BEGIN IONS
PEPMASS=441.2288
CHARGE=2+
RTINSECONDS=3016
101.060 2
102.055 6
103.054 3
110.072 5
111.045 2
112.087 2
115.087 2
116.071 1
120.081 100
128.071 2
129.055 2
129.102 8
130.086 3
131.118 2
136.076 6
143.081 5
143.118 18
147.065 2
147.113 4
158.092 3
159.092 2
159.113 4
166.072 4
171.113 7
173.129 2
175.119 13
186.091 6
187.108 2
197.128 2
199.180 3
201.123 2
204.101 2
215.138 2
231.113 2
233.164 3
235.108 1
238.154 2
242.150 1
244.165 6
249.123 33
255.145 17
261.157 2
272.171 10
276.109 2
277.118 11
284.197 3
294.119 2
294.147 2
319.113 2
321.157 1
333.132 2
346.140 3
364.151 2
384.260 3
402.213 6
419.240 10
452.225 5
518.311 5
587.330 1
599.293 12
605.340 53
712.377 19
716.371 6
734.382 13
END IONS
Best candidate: FESVFPR - almost certain
Formula: C42H60N10O11
Mass error: -1.4 ppm
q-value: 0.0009
Species: Drosophila melanogaster
Precursor neutral mass: 880.443 Da
Order taken from the database: none
Identified fragments:
imm E 102.055
imm R-NH3 112.087
imm F 120.081
y(1)-NH3 158.092
int(SV-CO) 159.113
y(1) 175.119
int(SV) 187.108
a(2) 249.123
y(2)-NH3 255.145
y(2) 272.171
b(2) 277.118
b(3)-H2O 346.140
b(3) 364.151
y(3)-NH3 402.213
y(3) 419.240
y(4) 518.311
y(5)-H2O 587.330
y(5) 605.340
y(6)-H2O 716.371
y(6) 734.382

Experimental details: The sample derives from Drosophila melanogaster. The digesting enzyme was trypsin. These are HCD spectra acquired on Q Exactive.